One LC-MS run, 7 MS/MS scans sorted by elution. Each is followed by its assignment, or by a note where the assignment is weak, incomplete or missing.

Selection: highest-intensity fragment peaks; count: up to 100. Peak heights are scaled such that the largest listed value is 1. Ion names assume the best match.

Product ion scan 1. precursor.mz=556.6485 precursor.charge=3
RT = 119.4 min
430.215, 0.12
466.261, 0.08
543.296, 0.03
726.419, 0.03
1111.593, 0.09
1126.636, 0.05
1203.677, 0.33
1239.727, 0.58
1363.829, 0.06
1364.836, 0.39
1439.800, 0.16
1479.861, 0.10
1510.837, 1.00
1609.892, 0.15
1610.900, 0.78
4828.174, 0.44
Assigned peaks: nothing assigned
Leading candidate: no peptide assigned

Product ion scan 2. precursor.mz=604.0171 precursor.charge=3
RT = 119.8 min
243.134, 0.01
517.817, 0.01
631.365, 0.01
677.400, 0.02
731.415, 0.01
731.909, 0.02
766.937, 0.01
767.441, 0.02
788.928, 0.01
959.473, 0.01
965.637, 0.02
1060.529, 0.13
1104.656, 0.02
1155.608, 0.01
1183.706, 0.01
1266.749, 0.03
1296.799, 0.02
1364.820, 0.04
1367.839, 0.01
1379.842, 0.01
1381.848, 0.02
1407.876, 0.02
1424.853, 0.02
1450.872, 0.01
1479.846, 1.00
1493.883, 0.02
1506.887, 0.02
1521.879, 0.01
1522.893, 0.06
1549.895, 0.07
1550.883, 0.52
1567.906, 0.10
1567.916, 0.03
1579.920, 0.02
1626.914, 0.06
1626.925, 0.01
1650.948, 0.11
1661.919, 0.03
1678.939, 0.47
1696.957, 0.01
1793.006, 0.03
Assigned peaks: nothing assigned
Leading candidate: no peptide assigned

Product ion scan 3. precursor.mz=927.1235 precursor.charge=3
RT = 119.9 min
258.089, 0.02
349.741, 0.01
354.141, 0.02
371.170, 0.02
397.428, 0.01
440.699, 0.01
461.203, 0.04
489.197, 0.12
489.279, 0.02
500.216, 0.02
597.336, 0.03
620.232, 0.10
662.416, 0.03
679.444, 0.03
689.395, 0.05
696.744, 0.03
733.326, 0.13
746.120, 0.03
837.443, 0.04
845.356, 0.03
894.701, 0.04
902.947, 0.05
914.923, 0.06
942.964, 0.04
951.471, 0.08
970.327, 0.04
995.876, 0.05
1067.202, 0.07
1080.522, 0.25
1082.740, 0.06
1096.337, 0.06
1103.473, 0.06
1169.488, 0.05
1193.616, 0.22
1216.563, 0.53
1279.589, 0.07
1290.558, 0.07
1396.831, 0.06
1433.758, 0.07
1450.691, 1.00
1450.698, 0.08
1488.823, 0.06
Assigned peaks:
489.279,y5
689.395,y7
951.471,y9
1080.522,y10
1193.616,y11
1450.698,y13
489.197,b4
620.232,b5
733.326,b6
1103.473,b9
1216.563,b10
461.203,a4
258.089,int(PC(cam))
500.216,int(PC(cam)IE)
Leading candidate: (pyro)-QVDYMIQQNLIPC(cam)IEFDTVGAVSR, highly likely

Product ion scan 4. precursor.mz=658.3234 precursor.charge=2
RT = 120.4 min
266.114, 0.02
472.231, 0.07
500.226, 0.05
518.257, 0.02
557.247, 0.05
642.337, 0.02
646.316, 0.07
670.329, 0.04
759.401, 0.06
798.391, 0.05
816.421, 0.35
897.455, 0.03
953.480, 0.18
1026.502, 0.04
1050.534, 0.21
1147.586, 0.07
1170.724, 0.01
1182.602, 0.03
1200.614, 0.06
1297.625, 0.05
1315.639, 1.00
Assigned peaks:
518.257,y4
646.316,y5
759.401,y6
557.247,b4
670.329,b5
798.391,b6
1026.502,b8
642.337,a5
1315.639,prec
Leading candidate: QQWNLQLDDR, highly likely

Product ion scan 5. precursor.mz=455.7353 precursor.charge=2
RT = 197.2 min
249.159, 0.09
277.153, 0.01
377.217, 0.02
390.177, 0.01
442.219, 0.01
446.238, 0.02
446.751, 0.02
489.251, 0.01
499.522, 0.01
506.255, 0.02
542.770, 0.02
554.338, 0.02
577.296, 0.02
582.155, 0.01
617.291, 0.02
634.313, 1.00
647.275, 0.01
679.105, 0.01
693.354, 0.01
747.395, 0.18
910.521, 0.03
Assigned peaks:
577.296,y5
634.313,y6
747.395,y7
277.153,b2
617.291,y6-NH3
249.159,a2
Leading candidate: YLGSSEVR, more likely than not

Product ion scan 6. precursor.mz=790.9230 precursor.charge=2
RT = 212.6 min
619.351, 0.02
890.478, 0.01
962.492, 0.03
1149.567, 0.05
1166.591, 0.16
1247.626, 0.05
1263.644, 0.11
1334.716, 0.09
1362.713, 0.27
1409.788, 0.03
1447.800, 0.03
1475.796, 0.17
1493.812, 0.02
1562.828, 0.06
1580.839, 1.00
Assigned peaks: nothing assigned
Leading candidate: none found

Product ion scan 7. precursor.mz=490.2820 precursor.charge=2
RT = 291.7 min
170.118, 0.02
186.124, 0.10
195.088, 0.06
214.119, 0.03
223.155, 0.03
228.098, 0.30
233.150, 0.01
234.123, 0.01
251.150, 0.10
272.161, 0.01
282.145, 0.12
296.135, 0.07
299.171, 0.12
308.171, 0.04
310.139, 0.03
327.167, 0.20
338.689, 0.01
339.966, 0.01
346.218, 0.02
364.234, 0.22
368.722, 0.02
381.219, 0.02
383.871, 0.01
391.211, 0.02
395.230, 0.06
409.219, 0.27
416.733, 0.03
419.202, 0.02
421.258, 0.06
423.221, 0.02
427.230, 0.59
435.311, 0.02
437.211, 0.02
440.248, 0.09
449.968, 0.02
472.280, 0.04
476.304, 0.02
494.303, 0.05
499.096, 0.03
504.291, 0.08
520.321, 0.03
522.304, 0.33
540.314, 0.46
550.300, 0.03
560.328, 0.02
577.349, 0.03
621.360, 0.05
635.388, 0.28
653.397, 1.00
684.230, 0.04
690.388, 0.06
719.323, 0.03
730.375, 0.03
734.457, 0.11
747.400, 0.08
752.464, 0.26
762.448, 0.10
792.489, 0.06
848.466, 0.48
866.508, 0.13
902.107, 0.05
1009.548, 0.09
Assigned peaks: nothing assigned
Leading candidate: none found

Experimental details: The sample was taken from Physcomitrium patens. Proteolytic enzyme: trypsin. Instrument of acquisition: LTQ Orbitrap Velos.